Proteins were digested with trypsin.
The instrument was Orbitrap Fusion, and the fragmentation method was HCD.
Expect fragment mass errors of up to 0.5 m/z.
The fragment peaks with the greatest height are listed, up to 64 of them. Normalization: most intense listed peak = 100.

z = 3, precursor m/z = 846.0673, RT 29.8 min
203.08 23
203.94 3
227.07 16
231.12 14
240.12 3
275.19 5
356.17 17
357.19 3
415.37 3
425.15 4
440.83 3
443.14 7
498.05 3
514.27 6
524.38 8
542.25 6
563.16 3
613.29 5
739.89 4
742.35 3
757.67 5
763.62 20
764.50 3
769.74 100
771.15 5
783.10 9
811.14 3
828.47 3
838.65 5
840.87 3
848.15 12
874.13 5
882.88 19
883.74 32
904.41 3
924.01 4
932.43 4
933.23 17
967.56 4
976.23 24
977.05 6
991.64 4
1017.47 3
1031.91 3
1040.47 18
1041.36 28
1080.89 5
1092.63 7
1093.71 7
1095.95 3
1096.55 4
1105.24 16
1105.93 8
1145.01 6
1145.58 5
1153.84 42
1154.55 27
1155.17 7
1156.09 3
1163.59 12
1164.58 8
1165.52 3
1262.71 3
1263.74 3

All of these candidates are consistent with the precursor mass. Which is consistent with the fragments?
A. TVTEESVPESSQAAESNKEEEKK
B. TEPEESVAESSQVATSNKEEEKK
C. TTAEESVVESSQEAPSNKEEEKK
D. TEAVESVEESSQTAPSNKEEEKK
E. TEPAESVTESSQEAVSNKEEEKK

It's B: TEPEESVAESSQVATSNKEEEKK. Matched b and y ions per candidate: 6 for A, 15 for B, 4 for C, 6 for D and 8 for E.

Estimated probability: 99%
Annotated peaks:
203.08 a2
231.12 b2
275.19 y2
769.74 y21^3
783.10 y14^2
882.88 y16^2
904.41 y7
932.43 y17^2
976.23 y18^2
991.64 y8
1040.47 y19^2
1041.36 b10-H2O
1092.63 y9
1105.24 y20^2
1145.58 y10-H2O
1153.84 y21^2
1163.59 y10
1164.58 y10 isotope
1262.71 y11
1263.74 y11 isotope